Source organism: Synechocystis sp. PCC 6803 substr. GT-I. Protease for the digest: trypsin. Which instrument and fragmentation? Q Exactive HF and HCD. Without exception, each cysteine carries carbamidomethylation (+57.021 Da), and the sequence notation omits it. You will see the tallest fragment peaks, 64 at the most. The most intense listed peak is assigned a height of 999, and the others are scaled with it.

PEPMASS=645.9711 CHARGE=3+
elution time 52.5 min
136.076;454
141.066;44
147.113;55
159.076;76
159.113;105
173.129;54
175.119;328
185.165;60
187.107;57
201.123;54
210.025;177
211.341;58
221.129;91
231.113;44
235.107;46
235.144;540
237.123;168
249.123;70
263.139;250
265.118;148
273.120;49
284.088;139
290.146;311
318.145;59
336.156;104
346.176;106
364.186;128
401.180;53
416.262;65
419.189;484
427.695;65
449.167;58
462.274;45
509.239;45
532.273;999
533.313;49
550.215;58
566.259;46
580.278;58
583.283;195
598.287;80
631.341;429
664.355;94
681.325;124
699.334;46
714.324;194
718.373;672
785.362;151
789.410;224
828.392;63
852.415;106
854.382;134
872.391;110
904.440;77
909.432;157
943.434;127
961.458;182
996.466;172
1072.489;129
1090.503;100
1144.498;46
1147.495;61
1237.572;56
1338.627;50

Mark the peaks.
532.273 = y4, 718.373 = y6, 235.144 = a2, 419.189 = y3, 136.076 = imm Y, 631.341 = y5, 175.119 = y1, 290.146 = y2, 263.139 = b2, 789.410 = y7, 961.458 = y9, 237.123 = int(TY-CO), 265.118 = int(TY), 1072.489 = y10-H2O, 364.186 = b3, 681.325 = b6-H2O, 346.176 = b3-H2O, 159.113 = int(SV-CO), 336.156 = int(TYA), 1090.503 = y10, 221.129 = int(TF-CO), 598.287 = b5, 904.440 = y8, 159.076 = int(AS), 249.123 = int(TF), 828.392 = b7-H2O, 1147.495 = b10, 318.145 = int(TYA-H2O), 449.167 = int(FT[+27.9949]GD), 580.278 = b5-H2O, 187.107 = int(SV), 1237.572 = y11, 173.129 = int(VT-CO), 201.123 = int(VT), 401.180 = y3-H2O, 1338.627 = y12, 273.120 = y2-NH3, 699.334 = b6, 235.107 = int(YA), 509.239 = b4-H2O, 231.113 = int(TF-H2O), 141.066 = int(AS-H2O)

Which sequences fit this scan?
YVTYATFT[+27.9949]GDASVLEDR, good, 90%

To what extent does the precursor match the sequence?
Theoretical m/z 645.9705; mass error +0.9 ppm.

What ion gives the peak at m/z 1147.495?
The ion at m/z 1147.495 is b10, corresponding to the first 10 residues (YVTYATFTGD), charge 1+.

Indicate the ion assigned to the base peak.
Ion y4 is the peak at m/z 532.273: the last 4 residues (LEDR), charge 1+.